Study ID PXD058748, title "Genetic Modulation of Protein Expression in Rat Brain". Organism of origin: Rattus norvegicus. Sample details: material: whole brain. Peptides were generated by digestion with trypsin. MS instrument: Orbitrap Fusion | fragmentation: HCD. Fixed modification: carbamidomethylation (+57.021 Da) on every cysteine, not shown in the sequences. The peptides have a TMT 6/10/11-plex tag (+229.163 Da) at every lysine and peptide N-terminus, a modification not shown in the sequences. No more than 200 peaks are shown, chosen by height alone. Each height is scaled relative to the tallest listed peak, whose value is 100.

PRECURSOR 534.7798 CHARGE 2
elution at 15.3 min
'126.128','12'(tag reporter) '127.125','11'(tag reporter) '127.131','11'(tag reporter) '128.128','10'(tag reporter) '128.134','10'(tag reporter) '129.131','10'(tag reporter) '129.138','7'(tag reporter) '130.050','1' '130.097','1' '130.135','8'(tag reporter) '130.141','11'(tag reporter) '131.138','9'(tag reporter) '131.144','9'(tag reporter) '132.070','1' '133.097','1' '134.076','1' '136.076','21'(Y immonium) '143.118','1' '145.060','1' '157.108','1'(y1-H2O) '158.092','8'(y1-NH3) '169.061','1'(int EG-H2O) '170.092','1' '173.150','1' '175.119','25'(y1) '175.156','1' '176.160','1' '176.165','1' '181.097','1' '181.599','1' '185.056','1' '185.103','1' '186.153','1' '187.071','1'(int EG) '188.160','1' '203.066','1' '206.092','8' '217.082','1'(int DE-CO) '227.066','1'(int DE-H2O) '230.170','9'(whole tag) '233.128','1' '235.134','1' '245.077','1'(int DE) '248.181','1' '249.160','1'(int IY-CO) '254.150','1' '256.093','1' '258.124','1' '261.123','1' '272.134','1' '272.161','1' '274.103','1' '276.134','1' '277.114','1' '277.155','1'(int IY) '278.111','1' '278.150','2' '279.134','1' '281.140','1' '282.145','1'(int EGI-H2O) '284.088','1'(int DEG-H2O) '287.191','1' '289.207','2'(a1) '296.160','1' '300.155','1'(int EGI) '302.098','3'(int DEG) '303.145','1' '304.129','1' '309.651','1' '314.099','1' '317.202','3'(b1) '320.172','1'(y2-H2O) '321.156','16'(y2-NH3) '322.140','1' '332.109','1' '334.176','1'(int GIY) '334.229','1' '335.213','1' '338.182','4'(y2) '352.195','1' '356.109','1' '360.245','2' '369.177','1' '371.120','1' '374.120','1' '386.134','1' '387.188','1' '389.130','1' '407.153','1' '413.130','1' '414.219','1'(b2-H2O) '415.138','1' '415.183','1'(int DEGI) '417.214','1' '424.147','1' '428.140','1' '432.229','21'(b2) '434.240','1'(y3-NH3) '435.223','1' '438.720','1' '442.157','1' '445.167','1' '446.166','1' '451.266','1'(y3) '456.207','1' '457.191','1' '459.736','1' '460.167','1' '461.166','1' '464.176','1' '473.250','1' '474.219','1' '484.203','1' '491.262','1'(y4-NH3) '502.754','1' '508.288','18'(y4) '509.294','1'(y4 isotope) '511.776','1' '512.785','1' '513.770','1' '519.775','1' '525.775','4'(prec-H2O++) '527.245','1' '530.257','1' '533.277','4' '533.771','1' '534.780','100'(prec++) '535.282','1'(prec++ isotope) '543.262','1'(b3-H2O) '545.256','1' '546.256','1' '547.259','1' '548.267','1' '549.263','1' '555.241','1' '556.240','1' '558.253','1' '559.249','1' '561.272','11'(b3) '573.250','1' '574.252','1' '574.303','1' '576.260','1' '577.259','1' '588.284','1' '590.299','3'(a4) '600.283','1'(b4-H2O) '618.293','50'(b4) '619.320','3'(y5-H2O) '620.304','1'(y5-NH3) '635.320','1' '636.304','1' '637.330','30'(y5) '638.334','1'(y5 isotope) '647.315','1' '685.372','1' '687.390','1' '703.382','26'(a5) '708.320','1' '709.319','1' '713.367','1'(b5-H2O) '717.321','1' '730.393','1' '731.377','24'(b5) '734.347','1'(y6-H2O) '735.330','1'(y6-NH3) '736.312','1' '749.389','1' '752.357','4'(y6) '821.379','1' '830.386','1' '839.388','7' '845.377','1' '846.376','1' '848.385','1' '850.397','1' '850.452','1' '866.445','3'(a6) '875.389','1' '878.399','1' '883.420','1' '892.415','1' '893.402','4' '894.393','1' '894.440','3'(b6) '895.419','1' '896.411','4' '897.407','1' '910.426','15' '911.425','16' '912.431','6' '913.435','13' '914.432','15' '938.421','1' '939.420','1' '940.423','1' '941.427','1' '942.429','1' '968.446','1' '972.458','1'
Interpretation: SDEGIYR (very high)
Modifications: only the fixed ones | Molecular formula: C43[13C]4H74N11[15N]O16 | Precursor error: +0.0 ppm | Intensity explained: 77% | From protein: Neural cell adhesion molecule 2 (Ncam2, Q6RKB3) | Protein's organism: Rattus norvegicus